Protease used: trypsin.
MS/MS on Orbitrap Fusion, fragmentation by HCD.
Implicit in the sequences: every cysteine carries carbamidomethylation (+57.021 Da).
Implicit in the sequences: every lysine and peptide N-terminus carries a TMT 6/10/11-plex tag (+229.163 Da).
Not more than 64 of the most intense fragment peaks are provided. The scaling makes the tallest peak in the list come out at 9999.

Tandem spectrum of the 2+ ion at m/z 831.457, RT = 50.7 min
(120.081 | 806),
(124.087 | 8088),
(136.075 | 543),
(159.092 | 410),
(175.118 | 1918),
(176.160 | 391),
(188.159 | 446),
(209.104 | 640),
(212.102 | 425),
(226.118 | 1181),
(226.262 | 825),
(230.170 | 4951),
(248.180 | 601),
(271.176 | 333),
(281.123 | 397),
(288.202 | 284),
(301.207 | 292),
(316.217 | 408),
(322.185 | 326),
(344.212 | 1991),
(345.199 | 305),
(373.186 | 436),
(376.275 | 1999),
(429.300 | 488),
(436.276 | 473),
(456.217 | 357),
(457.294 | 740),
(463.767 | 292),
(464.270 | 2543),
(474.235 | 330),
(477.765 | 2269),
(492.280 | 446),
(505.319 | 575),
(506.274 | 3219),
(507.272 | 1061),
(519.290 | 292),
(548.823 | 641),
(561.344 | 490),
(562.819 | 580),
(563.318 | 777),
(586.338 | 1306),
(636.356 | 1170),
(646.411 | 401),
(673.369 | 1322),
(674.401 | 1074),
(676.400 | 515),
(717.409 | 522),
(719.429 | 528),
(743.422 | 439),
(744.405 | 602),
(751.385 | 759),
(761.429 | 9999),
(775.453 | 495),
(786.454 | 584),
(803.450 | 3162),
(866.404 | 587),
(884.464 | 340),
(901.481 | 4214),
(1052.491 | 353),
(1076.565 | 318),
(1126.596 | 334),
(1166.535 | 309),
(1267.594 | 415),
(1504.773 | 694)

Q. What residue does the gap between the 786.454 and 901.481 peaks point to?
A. The difference is 115.027, which corresponds to aspartate (D), residue mass 115.027.

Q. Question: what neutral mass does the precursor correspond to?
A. From (m/z − 1.00728) × 2 we get 1660.899 Da.

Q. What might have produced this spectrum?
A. NLESIDPQFTIR
Probability correct: 99%

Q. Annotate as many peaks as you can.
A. immonium F = 120.08, y1 = 175.12, tag ion = 230.17, y2-NH3 = 271.18, y2 = 288.20, a1 = 316.22, b1 = 344.21, internal PQF = 373.19, a2 = 429.30, b2 = 457.29, internal PQFT = 474.24, y4-NH3 = 519.29, b3 = 586.34, b4 = 673.37, y6-H2O = 743.42, y6-NH3 = 744.41, y6 = 761.43, b5 = 786.45, b6 = 901.48, y9 = 1076.57, b8 = 1126.60

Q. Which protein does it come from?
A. Leucine-rich repeat and calponin homology domain-containing protein 1 (LRCH1, Q9Y2L9), residues 559 to 570.